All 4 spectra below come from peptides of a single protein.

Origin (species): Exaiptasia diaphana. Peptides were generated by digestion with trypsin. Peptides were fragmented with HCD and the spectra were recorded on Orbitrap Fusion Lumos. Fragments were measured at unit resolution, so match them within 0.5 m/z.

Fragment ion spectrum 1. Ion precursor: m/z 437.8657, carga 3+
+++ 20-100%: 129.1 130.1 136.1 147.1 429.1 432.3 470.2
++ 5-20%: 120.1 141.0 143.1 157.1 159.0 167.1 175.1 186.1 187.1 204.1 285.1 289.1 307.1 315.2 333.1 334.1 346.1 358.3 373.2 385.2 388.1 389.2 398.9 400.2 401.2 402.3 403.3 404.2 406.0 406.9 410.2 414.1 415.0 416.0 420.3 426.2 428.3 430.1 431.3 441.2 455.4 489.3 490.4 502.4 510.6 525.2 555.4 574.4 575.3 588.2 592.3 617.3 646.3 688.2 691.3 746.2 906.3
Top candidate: KYNC(+57.02)EFHEGK
Estimated confidence: 0.99
Next best: n/a
Ions assigned:
mz,ion
120.1,immonium F
129.1,y1-H2O
136.1,immonium Y
147.1,y1
167.1,y3++
186.1,y2-H2O
204.1,y2
333.1,y3
470.2,y4
510.6,y8++
592.3,y9++
617.3,y5
746.2,y6
906.3,y7

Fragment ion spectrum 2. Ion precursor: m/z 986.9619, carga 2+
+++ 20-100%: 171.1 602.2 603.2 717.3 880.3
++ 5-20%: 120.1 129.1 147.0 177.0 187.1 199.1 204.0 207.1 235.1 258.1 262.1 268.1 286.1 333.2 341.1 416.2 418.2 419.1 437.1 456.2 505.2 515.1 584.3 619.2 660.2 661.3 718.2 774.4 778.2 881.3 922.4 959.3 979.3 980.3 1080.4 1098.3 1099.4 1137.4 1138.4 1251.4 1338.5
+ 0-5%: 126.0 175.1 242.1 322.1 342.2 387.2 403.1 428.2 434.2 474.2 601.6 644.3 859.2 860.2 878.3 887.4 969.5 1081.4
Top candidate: VVSFSDSNGTVYDPSGVDK
Estimated confidence: 0.99
Next best: n/a
Ions assigned:
mz,ion
120.1,immonium F
129.1,y1-H2O
147.0,y1
171.1,a2
199.1,b2
258.1,a3
262.1,y2
268.1,b3-H2O
286.1,b3
416.2,b4-NH3
418.2,y4
505.2,y5
584.3,y6-H2O
602.2,y6
603.2,y6 M+1
717.3,y7
718.2,y7 M+1
880.3,y8
881.3,y8 M+1
979.3,y9
980.3,y9 M+1
1080.4,y10
1081.4,y10 M+1
1137.4,y11
1138.4,y11 M+1
1251.4,y12
1338.5,y13

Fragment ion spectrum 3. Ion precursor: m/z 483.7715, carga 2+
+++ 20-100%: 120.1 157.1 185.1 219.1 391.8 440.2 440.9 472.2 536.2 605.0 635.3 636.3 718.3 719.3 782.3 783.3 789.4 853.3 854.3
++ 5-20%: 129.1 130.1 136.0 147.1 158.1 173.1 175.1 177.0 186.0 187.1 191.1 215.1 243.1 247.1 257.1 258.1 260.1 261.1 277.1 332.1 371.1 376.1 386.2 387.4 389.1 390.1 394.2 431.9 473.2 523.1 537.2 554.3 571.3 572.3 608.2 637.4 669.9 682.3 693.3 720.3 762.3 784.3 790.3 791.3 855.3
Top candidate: LAFVM(+15.99)ELK
Estimated confidence: 0.99
Next best: n/a
Ions assigned:
mz,ion
120.1,immonium F
129.1,y1-H2O
147.1,y1
157.1,a2
185.1,b2
243.1,y2-NH3
260.1,y2
332.1,b3
389.1,y3
391.8,y6++
536.2,y4
537.2,y4 M+1
635.3,y5
782.3,y6
783.3,y6 M+1
853.3,y7
854.3,y7 M+1

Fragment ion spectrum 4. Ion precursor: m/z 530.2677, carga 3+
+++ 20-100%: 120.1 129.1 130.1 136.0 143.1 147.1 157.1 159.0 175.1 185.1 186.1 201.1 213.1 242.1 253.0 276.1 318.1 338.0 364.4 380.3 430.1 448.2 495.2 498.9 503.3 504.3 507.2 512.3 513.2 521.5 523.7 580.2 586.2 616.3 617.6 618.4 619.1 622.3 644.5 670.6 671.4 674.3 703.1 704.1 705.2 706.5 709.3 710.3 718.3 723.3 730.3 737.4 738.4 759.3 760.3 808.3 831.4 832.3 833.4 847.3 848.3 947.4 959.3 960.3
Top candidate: LAGIM(+15.99)QSIHDTC(+57.02)VK
Estimated confidence: 0.99
Next best: n/a
Ions assigned:
mz,ion
147.1,y1
157.1,a2
185.1,b2
242.1,b3
380.3,y6++
507.2,y4
617.6,y10++
622.3,y5
674.3,y11++
703.1,y12++
738.4,y13++
759.3,y6
959.3,y8

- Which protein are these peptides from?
  Glutamate dehydrogenase (A0A913XDK2).

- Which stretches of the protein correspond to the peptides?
  VVSFSDSNGTVYDPSGVDK (260-278), LAFVMELK (281-288), KYNCEFHEGK (301-310), LAGIMQSIHDTCVK (404-417).

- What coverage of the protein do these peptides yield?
  The sequence coverage is 51 of 450 residues, equal to 11%.